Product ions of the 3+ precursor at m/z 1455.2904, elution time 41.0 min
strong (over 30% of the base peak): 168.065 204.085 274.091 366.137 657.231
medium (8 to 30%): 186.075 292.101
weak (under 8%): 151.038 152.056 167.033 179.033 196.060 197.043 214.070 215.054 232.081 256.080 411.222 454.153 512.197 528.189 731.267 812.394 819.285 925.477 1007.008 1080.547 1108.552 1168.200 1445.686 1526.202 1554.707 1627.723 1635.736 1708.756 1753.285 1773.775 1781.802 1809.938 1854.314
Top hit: LN[+2553.9097]DTTLQVLNTWYTK
Match confidence: 0.90
Chemical formula: C180H287N27O96
Theoretical neutral mass: 4362.8406 Da
Mass error: +2.0 ppm
Bonds covered: 3 of 14
Observed mass: 4362.849 Da
Residues the ladder does not order: L1-V8, N10-W12, Y13-K15
Fragment matches:
ion	m/z
HexNAc-2H2O	168.065
HexNAc-H2O	186.075
HexNAc	204.085
NeuAc-H2O	274.091
NeuAc	292.101
HexHexNAc	366.137
y3	411.222
HexHexNAcFuc	512.197
Hex2HexNAc	528.189
HexHexNAcNeuAc	657.231
y6	812.394
y7	925.477
Y1²⁺	1007.008
Y2²⁺	1108.552
Y0	1809.938

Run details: The protein sample was treated with trypsin for digestion. Fragmented by HCD.